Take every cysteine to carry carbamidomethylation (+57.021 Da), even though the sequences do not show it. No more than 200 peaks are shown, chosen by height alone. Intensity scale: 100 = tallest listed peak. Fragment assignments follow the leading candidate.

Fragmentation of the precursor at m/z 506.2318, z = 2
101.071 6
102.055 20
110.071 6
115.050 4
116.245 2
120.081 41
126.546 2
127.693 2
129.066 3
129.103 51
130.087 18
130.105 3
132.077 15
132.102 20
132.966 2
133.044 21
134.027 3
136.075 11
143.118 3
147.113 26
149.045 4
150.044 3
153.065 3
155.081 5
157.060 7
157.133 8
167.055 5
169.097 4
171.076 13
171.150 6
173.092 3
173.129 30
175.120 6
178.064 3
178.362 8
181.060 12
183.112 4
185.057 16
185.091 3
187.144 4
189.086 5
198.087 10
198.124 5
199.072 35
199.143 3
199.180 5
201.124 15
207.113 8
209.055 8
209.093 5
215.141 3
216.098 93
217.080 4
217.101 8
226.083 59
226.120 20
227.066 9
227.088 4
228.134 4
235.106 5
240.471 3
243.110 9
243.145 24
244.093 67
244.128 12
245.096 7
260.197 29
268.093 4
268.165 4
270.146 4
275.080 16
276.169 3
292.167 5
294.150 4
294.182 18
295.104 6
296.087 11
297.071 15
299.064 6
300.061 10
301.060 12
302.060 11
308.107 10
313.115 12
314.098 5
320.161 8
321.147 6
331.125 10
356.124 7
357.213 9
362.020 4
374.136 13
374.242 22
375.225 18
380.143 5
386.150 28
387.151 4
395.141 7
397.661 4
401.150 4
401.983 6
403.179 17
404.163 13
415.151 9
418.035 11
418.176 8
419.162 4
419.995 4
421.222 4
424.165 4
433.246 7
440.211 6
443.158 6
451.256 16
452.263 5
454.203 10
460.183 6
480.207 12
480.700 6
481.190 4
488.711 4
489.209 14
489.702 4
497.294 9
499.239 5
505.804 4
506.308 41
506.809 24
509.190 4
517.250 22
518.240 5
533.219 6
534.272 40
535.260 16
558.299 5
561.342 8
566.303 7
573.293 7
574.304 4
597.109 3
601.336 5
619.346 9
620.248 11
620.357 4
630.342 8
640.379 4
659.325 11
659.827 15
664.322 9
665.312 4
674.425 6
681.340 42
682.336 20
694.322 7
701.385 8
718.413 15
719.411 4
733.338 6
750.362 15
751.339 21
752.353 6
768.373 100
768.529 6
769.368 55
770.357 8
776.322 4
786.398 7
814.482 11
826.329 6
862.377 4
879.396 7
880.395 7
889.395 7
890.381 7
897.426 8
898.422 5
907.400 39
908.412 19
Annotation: {"132.102": "y1 +I", "260.197": "y2 +K", "374.242": "y3 +N", "534.272": "y4 +C", "681.340": "y5 +F", "768.373": "y6 +S", "244.093": "b2 +N[+0.9840]Q", "331.125": "b3 +S", "357.213": "y3-NH3", "517.250": "y4-NH3", "750.362": "y6-H2O", "751.339": "y6-NH3", "226.083": "b2-H2O", "227.066": "b2-NH3", "313.115": "b3-H2O", "314.098": "b3-NH3", "460.183": "b4-H2O", "216.098": "a2", "395.141": "int(SFC)", "403.179": "int(CNK)", "101.071": "imm. Q", "120.081": "imm. F", "133.044": "imm. C(cam)", "217.101": "a2 isotope", "227.088": "b2-H2O isotope", "245.096": "b2 isotope"}
Top candidate: N[+0.9840]QSFCNKI
Conf.: strong, 85%
Next best: NQ[+0.9840]SFCNKI - very weak, 15%
Modifications: deamidation on N1; Intensity explained: 33%; Cleavages seen: 6 of 7; Protein's organism: Homo sapiens

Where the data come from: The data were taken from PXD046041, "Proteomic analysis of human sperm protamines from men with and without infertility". The origin of the sample is Homo sapiens. Sample conditions: material: sperm; extract: acid-extracted protamines, gel bands of protamine 1 and 2. Digestion: trypsin. These spectra were measured on Orbitrap Fusion Lumos.